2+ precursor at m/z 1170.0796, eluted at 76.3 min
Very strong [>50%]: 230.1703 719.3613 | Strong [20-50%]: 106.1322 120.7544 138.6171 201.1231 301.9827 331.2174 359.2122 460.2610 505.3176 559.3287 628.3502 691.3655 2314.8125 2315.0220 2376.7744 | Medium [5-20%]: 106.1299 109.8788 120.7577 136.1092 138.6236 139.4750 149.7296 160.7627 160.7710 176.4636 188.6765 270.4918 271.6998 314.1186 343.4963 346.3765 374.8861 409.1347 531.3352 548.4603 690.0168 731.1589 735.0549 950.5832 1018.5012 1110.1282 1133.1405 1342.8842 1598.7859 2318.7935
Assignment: [+229.1629]-ETVC[+57.0215]IVLSDDTC[+57.0215]PDEK[+229.1629] (confidence 90%)
Monoisotopic mass: 2338.1438 Da
Intensity explained: 35%
Stretches of unproven order: I5-D14, E15-K16
Assigned peaks: 230.1703 -> cleaved tag, 331.2174 -> a_1, 359.2122 -> b_1, 460.2610 -> b_2, 505.3176 -> y_2, 531.3352 -> a_3, 559.3287 -> b_3, 691.3655 -> a_4, 719.3613 -> b_4

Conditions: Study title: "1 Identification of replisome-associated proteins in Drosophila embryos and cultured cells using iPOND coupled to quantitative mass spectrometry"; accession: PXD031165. Source organism: Drosophila melanogaster. Sample conditions: material: whole embryos; time: 3-5 h after egg laying (post-MZT); extract: iPOND streptavidin pull-down of EdU-labelled nascent chromatin; multiplexed conditions: EdU pulse and thymidine chase replicates. The digesting enzyme was trypsin. Fragmentation type: HCD.